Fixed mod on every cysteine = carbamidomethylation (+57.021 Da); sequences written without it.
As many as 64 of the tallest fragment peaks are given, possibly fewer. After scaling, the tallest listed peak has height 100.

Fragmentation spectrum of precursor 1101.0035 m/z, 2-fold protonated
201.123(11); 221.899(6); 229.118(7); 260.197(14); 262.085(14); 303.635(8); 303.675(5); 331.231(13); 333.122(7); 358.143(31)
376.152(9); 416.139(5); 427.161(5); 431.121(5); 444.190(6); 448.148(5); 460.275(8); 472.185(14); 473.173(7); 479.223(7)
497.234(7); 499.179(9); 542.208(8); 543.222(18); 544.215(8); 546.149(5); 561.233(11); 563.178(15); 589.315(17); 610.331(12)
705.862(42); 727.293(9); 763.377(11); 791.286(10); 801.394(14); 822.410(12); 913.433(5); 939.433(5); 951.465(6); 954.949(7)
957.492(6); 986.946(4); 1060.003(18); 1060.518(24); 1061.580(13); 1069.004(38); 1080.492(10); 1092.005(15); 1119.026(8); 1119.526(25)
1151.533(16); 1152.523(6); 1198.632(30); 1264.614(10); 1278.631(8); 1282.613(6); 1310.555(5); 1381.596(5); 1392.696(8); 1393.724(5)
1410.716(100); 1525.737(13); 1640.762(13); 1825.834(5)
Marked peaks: {"y2 +IK": 260.197, "y3 +A": 331.231, "y4 +E": 460.275, "y5 +E": 589.315, "y7 +PD": 801.394, "y8 +R": 957.492, "y10 +LQ": 1198.632, "y12 +PD": 1410.716, "y12++": 705.862, "y13 +D": 1525.737, "y13++": 763.377, "y14 +D": 1640.762, "y16 +NA": 1825.834, "y16++": 913.433, "y17++ +M[Oxidation]": 986.946, "b2 +EV": 229.118, "b3 +M[Oxidation]": 376.152, "b5 +NA": 561.233, "b7 +DD": 791.286, "y12-H2O": 1392.696, "y17-CH4SO++": 954.949, "b3-H2O": 358.143, "b4-H2O": 472.185, "b4-NH3": 473.173, "b5-CH4SO": 497.234, "b5-H2O": 543.222, "b5-NH3": 544.215, "a2": 201.123, "precursor-CH4SO++": 1069.004, "precursor-H2O++": 1092.005, "int M[Oxidation]N": 262.085, "int M[Oxidation]NA": 333.122, "int NADD": 416.139, "int M[Oxidation]NAD": 448.148, "int PDEEA": 542.208, "int PDLQR": 610.331}
Candidate: EVM[Oxidation]NADDPDLQRPDEEAIK
Reliability: very strong, 99%
Mods: oxidation on M3
Formula: C90H145N25O37S
Precursor error: -1.3 ppm
Bonds covered: 12 of 18
From protein: SNW domain-containing protein 1 (SNW1, Q13573)
Position in protein: 123-141
Protein's organism: Homo sapiens
Measured neutral mass: 2199.992 Da
Order not shown by the fragments: E1-V2, N4-A5, P8-D9, L10-Q11, P13-D14, I18-K19

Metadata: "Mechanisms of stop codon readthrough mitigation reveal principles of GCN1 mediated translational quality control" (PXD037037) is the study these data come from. Species listed for the study: Caenorhabditis elegans and Homo sapiens. Digested with trypsin. The peptide ions were fragmented by HCD; the mass spectrometer was Q Exactive HF.